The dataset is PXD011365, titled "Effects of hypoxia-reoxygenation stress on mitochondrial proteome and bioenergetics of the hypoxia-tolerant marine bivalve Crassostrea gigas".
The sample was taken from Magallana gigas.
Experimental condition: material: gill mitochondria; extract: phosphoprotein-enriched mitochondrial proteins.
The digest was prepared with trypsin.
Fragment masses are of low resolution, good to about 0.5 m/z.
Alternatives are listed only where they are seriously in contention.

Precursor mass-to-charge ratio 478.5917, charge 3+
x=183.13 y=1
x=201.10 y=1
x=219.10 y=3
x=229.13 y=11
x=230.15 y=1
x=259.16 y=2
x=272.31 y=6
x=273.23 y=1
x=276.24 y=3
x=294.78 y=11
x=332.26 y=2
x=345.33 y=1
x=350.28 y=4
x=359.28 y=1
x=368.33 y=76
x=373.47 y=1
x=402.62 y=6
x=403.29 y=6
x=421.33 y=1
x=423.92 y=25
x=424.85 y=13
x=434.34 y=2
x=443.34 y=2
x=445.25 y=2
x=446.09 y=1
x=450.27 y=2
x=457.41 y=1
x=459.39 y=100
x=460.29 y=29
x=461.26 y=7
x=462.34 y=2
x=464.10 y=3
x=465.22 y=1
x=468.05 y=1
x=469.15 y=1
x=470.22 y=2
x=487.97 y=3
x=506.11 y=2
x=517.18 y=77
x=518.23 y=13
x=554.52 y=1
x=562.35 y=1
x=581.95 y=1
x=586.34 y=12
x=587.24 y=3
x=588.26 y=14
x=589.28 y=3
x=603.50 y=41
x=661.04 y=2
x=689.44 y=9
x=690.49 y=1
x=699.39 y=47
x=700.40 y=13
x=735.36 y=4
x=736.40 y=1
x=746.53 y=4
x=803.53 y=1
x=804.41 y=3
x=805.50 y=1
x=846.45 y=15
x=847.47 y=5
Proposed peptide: LDPFIIFAGGMPR
Est. probability: 99%
Modified residues: none | Chemical formula: C68H104N16O16S | Monoisotopic mass: 1432.7537 Da | Error: -0.3 ppm | Share of listed intensity explained: 81% | Cleavages seen: 9 of 12 | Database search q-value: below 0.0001 | Neutral mass: 1432.753 Da | Order taken from the database: P3-I5, P12-R13
Annotation: 229.13 is b2; 259.16 is y5^2+; 272.31 is y2; 294.78 is y6^2+; 350.28 is b6^2+; 368.33 is y7^2+; 403.29 is y3; 423.92 is b7^2+; 450.27 is b8-18^2+; 459.39 is b8^2+; 487.97 is b9^2+; 517.18 is y5; 518.23 is y5 M+1; 586.34 is b5; 587.24 is b5 M+1; 588.26 is y6; 589.28 is y6 M+1; 603.50 is y11^2+; 661.04 is y12^2+; 699.39 is b6; 700.40 is b6 M+1; 735.36 is y7; 736.40 is y7 M+1; 846.45 is b7; 847.47 is b7 M+1